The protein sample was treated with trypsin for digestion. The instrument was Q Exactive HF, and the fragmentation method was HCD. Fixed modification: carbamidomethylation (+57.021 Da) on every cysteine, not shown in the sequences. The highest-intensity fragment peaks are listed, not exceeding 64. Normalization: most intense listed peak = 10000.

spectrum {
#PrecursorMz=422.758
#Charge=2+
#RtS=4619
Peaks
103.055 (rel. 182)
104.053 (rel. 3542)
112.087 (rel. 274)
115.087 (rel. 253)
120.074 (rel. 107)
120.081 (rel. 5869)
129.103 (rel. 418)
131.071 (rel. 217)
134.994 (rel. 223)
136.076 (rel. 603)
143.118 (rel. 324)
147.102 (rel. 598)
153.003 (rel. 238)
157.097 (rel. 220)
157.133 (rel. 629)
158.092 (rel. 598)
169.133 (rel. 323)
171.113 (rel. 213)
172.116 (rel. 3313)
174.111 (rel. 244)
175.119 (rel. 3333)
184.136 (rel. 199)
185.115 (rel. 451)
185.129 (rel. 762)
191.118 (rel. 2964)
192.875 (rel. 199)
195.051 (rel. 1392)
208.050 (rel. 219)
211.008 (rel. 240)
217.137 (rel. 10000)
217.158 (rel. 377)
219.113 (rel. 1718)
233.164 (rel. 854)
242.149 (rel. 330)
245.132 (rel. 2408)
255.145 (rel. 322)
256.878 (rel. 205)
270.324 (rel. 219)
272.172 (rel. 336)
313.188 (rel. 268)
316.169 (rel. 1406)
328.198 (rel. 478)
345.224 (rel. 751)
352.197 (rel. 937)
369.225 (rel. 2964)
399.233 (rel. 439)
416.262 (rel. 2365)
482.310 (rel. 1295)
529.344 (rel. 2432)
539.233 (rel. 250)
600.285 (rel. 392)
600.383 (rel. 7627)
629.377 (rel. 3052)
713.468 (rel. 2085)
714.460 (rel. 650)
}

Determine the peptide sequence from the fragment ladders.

The precursor's neutral mass is 843.501 Da, given m/z 422.758 and charge 2+.

From a start of water plus a proton (19.018), the y ions read from the C-terminal end:
y1 175.119: +156.101 = R
y3 345.224: +170.105 = a gap that may be A + V, or G + L/I (this step gives no order)
y4 416.262: +71.038 = A
y5 529.344: +113.082 = L/I
y6 600.383: +71.039 = A
y7 713.468: +113.085 = L/I
Remainder from the last y ion to MH+: 131.04 = M

b-ion series, N-terminus onward, starting at 1.007 (a proton):
b2 245.132: +244.125 = a gap that may be F + P, or L/I + M (this step gives no order)
b3 316.169: +71.037 = A

The steps fix MLALA<gap 170.105>R, where a mass stands for residues that they leave open. Mass does not tell L from I, so L stands for either.

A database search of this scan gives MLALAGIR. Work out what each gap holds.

- GI: calculated 170.106, observed 170.105
Peptide mass: 843.500 Da (calculated).

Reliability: 99%
Peak annotations: 104.05 = immonium M; 112.09 = immonium R-NH3; 143.12 = internal GI-CO; 157.13 = internal LA-CO; 158.09 = y1-NH3; 171.11 = internal GI; 175.12 = y1; 185.13 = internal LA; 217.14 = a2; 242.15 = internal LAG; 245.13 = b2; 313.19 = internal ALAG; 316.17 = b3; 328.20 = y3-NH3; 345.22 = y3; 399.23 = y4-NH3; 416.26 = y4; 529.34 = y5; 600.38 = y6; 713.47 = y7